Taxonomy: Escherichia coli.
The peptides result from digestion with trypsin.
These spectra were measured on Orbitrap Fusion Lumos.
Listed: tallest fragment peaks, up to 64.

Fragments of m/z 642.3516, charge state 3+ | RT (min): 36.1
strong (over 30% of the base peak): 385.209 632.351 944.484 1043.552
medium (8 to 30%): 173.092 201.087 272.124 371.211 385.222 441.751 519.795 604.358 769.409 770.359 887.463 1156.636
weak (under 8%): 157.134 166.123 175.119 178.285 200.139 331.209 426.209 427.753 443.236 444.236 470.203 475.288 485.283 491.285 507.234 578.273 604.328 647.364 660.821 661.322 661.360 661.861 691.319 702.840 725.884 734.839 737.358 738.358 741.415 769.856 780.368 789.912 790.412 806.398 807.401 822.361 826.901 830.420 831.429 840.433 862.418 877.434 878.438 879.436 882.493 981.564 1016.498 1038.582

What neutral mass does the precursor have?
Neutral mass: 1924.033 Da; formula: (m/z − 1.00728) × 3.

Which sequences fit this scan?
RTVAGFHLVGPWEQTVK
Chance of being right: 99%

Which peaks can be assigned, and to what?
385.209 -> b7^2+; 632.351 -> b6; 944.484 -> y8; 1043.552 -> y9; 441.751 -> b8^2+; 769.409 -> b7; 887.463 -> y7; 604.358 -> a6; 1156.636 -> y10; 519.795 -> b10^2+; 491.285 -> b9^2+; 725.884 -> b13^2+; 981.564 -> b9; 604.328 -> y5; 475.288 -> y4; 831.429 -> b15-H2O^2+; 790.412 -> y6; 661.861 -> b12^2+ 13C; 485.283 -> b5; 789.912 -> b14^2+; 661.360 -> b12^2+; 444.236 -> y7^2+; 882.493 -> b8; 741.415 -> a7; 470.203 -> int GPWE; 1038.582 -> b10; 840.433 -> b15^2+